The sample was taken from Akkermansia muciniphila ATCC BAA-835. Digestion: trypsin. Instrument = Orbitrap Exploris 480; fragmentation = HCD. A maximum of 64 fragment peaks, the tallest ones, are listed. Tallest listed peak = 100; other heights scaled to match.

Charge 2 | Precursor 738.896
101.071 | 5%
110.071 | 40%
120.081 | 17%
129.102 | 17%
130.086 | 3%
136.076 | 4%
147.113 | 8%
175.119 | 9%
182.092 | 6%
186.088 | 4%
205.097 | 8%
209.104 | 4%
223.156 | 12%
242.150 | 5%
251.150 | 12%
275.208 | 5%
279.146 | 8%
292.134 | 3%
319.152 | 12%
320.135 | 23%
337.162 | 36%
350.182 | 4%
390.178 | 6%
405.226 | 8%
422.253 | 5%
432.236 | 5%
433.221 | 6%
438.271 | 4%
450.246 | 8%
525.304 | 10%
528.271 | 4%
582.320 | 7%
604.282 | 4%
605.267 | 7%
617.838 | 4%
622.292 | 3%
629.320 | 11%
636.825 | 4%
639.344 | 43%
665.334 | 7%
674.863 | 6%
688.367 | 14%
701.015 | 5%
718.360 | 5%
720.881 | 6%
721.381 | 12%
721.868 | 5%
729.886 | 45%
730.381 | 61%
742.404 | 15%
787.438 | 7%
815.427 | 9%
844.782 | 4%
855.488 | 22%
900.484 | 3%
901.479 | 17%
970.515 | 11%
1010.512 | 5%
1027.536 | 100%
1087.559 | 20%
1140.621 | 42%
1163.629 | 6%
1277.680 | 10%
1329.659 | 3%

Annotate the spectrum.
175.119  y1 +R
528.271  y4 +CHI
629.320  y5 +T
742.404  y6 +I
855.488  y7 +I
970.515  y8 +D
1027.536  y9 +G
1140.621  y10 +I
1277.680  y11 +H
639.344  y11^2+
674.863  y12^2+ +A
337.162  b3 +QAH
450.246  b4 +I
622.292  b6 +GD
1010.512  y9-NH3
182.092  b2-H2O
319.152  b3-H2O
320.135  b3-NH3
432.236  b4-H2O
433.221  b4-NH3
604.282  b6-H2O
605.267  b6-NH3
101.071  a1
422.253  a4
729.886  p-H2O^2+
730.381  p-NH3^2+
209.104  int(AH)
223.156  int(HI-CO)
251.150  int(HI)
110.071  H immonium

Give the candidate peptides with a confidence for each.
QAHIGDIITCHIR
Assignment confidence: 0.90
Also possible: n/a

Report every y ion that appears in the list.
y1, y4, y5, y6, y7, y8, y9, y10, y11 and y12.

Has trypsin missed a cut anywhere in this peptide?
None.

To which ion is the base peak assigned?
That peak, m/z 1027.536, is y9: the last 9 residues (GDIITCHIR), charge 1+.